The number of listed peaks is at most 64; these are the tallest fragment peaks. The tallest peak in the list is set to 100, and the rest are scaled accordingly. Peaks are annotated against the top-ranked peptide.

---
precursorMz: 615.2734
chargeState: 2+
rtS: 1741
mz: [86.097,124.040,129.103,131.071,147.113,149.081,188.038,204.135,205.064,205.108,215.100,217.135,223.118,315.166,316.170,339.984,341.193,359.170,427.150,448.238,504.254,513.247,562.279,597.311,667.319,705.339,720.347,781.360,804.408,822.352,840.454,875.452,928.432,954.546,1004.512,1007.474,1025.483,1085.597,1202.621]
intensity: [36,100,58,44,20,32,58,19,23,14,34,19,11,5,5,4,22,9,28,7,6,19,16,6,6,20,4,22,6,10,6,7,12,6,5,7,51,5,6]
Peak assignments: y1-H2O = 129.103, y1 = 147.113, y2 = 204.135, b2 = 205.064, y3 = 341.193, int PFN = 359.170, y4 = 504.254, y8^2+ = 513.247, y5 = 667.319, y6 = 781.360, int PFNYYH = 822.352, y7 = 928.432, y8 = 1025.483
Top hit: GM[Oxidation]PFNYYHGK
Posterior probability: 0.99
Modified residues: oxidation on M2; Molecular formula: C57H76N14O15S; Calculated mass: 1228.5335 Da; Mass error: -1.0 ppm; Explained intensity: 36%; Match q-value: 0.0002; Neutral mass: 1228.532 Da; Stretches of unproven order: G1-M2

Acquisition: Sample: Plasmodium falciparum 3D7. The study identifies proteins associated with var virulence gene regulatory elements in Plasmodium falciparum by targeting a tagged, catalytically inactive Cas9 to var promoters or introns, cross-linking, and immunoprecipitating chromatin for label-free proteomics. A non-targeted dCas9 strain served as background control, with replicate immunoprecipitations per strain. Experimental condition: strain: 3D7. Enzymatic digestion was performed using trypsin. Note that the data were acquired on Q Exactive HF-X with HCD fragmentation.